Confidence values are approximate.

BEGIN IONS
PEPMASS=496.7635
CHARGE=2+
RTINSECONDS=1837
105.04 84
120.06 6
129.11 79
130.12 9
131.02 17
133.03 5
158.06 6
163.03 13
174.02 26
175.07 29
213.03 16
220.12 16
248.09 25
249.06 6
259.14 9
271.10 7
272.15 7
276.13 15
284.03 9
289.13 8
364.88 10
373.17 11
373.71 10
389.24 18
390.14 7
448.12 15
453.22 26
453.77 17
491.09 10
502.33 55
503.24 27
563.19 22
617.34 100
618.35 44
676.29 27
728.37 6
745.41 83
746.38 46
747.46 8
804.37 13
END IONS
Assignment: SC(+57.02)KDLLTR
Probability correct: 99%
Modifications: carbamidomethylation on C2 | Precursor mass error: +0.4 ppm | Share of listed intensity explained: 53% | Bond coverage: 7 of 7 | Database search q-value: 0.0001 | Observed mass: 991.512 Da | Residues the ladder does not order: none
Annotated peaks: y_1 at 175.07 | y_2 at 276.13 | y_3 at 389.24 | y_4 at 502.33 | y_5 at 617.34 | y_6 at 745.41 | y_6^2 at 373.17 | y_7^2 at 453.22 | b_2 at 248.09 | b_4 at 491.09 | y_1-17 at 158.06 | y_2-17 at 259.14 | y_6-17 at 728.37 | a_2 at 220.12 | y_5 isotope at 618.35 | y_6 isotope at 746.38

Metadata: Biological source: Mus musculus. For digestion, trypsin was used. The fragment scans are low resolution (about ±0.5 m/z).